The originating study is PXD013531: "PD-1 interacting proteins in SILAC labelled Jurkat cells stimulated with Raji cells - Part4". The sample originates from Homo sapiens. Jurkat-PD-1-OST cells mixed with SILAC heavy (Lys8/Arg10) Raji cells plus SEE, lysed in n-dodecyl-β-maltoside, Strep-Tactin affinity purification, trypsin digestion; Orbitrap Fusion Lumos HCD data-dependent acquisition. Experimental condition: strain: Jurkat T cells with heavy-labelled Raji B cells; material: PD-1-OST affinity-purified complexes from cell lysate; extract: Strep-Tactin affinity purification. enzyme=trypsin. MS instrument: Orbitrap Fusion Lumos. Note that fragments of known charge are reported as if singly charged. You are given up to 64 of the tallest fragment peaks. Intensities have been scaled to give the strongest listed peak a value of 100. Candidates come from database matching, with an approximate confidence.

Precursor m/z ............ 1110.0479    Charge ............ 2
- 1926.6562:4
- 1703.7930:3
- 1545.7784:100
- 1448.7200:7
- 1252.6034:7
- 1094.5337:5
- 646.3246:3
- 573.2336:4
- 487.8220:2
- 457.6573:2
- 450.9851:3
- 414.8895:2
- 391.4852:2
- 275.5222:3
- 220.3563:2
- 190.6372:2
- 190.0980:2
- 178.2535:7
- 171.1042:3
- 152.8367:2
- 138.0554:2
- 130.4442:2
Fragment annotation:
* 1094.5337 = y10+
* 1252.6034 = y12+
* 1448.7200 = y14+
* 1545.7784 = y15+
First choice: ISSEAWPPVGTPPSSESEPVR(+10) (prob. 0.60)
Measured neutral mass: 2218.081 Da